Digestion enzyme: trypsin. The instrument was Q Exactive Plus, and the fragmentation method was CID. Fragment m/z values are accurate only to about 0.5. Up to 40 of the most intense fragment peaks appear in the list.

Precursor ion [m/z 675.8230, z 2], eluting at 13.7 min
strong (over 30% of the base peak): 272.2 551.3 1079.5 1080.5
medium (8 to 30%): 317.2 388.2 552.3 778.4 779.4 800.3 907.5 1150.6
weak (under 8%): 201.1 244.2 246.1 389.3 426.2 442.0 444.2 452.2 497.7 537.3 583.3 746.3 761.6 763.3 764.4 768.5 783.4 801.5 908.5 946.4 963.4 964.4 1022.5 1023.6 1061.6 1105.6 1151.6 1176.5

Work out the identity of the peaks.
246.1 [y2 +AR], 317.2 [y3 +A], 388.2 [y4 +A], 551.3 [y5 +Y], 778.4 [y7 +NL], 907.5 [y8 +E], 1022.5 [y9 +D], 1079.5 [y10 +G], 1150.6 [y11 +A], 201.1 [b2 +AE], 272.2 [b3 +A], 444.2 [b5 +GD], 800.3 [b8 +ENL], 963.4 [b9 +Y], 1105.6 [b11 +AA], 1176.5 [b12 +A], 1061.6 [y10-H2O], 426.2 [b5-H2O], 783.4 [b8-NH3], 946.4 [b9-NH3], 244.2 [a3], 389.3 [y4 isotope], 552.3 [y5 isotope], 779.4 [y7 isotope], 801.5 [b8 isotope], 908.5 [y8 isotope], 964.4 [b9 isotope], 1023.6 [y9 isotope], 1080.5 [y10 isotope], 1151.6 [y11 isotope]

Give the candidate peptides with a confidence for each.
AEAGDENLYAAAR
Conf.: 90%

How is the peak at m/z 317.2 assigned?
What appears at m/z 317.2 is y3, namely the last 3 residues (AAR), charge 1+.